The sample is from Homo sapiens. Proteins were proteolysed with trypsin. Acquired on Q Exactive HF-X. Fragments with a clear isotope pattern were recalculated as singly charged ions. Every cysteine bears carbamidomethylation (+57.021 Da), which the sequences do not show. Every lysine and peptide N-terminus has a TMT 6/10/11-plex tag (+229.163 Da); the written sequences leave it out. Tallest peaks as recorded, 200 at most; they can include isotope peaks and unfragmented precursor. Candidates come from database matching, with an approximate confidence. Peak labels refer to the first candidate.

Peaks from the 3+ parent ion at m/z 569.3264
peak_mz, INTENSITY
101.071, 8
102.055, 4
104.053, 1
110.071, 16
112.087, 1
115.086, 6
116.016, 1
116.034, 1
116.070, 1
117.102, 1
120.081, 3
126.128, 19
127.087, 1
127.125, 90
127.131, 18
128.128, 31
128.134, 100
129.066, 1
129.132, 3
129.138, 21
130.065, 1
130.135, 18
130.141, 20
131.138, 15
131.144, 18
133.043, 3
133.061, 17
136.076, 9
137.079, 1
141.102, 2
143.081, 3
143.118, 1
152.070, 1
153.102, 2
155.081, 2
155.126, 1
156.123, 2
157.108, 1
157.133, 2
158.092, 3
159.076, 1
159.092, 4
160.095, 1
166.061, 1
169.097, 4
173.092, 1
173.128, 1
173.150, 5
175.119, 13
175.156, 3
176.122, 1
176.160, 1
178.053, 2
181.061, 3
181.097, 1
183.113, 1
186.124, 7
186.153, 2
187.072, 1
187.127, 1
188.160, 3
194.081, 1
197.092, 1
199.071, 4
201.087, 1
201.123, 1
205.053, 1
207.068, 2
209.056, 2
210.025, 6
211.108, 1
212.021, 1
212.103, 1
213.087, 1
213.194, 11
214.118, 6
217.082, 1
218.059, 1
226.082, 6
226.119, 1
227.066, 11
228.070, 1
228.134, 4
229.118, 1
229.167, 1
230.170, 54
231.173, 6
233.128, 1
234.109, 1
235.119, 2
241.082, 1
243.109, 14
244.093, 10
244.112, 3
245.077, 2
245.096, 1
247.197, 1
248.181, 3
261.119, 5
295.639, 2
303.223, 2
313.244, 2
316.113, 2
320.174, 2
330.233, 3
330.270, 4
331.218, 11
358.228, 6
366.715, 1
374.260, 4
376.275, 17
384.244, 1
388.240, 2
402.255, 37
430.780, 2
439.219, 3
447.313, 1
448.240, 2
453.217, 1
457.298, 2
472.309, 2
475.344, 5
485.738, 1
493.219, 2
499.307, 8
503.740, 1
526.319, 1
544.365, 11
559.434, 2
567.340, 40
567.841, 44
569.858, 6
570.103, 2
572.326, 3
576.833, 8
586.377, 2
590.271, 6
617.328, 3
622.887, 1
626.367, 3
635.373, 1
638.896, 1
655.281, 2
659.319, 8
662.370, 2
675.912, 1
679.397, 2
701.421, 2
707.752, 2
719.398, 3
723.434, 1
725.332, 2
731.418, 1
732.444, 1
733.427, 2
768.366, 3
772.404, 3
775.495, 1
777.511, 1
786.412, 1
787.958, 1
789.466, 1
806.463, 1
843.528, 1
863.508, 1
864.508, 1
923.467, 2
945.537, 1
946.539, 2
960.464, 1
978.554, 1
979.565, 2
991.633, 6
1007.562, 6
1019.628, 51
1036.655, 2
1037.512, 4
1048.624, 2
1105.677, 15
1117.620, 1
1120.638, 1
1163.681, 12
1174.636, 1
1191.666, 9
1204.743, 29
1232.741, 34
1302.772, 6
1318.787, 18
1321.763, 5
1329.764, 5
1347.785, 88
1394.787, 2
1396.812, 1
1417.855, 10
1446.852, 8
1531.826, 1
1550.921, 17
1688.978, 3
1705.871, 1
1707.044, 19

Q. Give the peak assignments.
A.
* 133.061 = y1
* 261.119 = y2
* 331.218 = b1
* 402.255 = b2
* 499.307 = b3
* 662.370 = b4
* 1019.628 = b5
* 567.340 = b6^2
* 1232.741 = b7
* 723.434 = b9^2
* 116.034 = y1-17
* 243.109 = y2-18
* 244.093 = y2-17
* 384.244 = b2-18
* 1329.764 = b8-17
* 303.223 = a1
* 374.260 = a2
* 991.633 = a5
* 1204.743 = a7
* 635.373 = YKN internal
* 945.537 = PYKNVN internal
* 101.071 = imm Q
* 136.076 = imm Y
* 230.170 = whole tag
* 126.128 = reporter ion
* 127.125 = reporter ion
* 127.131 = reporter ion
* 128.128 = reporter ion
* 128.134 = reporter ion
* 129.132 = reporter ion
* 129.138 = reporter ion
* 130.135 = reporter ion
* 130.141 = reporter ion
* 131.138 = reporter ion
* 131.144 = reporter ion
* 137.079 = imm Y 13C
* 231.173 = whole tag 13C
* 244.112 = y2-18 13C
* 245.096 = y2-17 13C
* 567.841 = b6^2 13C

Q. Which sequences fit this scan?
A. TAPYKNVNVQN
Probability correct: 0.99